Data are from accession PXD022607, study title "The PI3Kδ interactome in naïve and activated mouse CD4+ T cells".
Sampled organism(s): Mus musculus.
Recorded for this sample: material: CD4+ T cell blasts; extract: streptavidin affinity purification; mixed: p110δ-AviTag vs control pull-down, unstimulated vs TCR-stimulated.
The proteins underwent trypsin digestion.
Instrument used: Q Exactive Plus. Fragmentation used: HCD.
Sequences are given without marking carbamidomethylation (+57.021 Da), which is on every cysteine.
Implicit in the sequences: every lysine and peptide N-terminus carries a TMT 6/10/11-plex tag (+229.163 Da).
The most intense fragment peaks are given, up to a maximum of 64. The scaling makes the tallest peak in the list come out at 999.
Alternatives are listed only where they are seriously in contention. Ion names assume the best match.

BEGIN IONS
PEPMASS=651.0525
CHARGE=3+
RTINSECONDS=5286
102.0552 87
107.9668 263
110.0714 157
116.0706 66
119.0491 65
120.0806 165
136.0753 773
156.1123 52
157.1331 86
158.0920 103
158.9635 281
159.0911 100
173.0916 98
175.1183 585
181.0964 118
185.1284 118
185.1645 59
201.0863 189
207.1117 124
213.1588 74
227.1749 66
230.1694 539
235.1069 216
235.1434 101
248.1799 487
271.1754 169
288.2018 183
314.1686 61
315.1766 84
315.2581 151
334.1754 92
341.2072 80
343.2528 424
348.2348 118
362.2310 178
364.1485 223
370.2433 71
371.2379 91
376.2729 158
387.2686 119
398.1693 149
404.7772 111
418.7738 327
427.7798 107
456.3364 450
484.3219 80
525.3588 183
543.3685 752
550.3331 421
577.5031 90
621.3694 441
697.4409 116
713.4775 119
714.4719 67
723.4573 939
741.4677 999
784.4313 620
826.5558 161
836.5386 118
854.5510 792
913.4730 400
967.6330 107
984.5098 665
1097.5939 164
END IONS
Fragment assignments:
mz,ion
175.1183,y1
288.2018,y2
387.2686,y3
550.3331,y4
621.3694,y5
784.4313,y6
913.4730,y7
984.5098,y8
1097.5939,y9
343.2528,b1
456.3364,b2
543.3685,b3
741.4677,b5
854.5510,b6
967.6330,b7
158.0920,y1-NH3
271.1754,y2-NH3
370.2433,y3-NH3
525.3588,b3-H2O
723.4573,b5-H2O
836.5386,b6-H2O
315.2581,a1
713.4775,a5
826.5558,a6
157.1331,int. LA-CO
173.0916,int. AE-CO
185.1284,int. LA
185.1645,int. VL-CO
201.0863,int. AE
207.1117,int. YA-CO
213.1588,int. VL
227.1749,int. LL
235.1069,int. YA
314.1686,int. LAE
334.1754,int. AYV
364.1485,int. AEY
398.1693,int. YAY
102.0552,imm(E)
136.0753,imm(Y)
230.1694,cleaved tag
Rank 1: IISPTLLAEYAYVLR
How sure: very high, 99%
Chemical formula: C90[13C]4H152N19[15N]O24
Theoretical neutral mass: 1950.1393 Da
Mass error: -1.9 ppm
Explained intensity: 78%
Cleavages seen: 13 of 14
From protein: tRNA (guanine-N(7)-)-methyltransferase (Mettl1, Q9Z120)
Protein positions: 169-183
Measured neutral mass: 1950.136 Da
Order taken from the database: P4-T5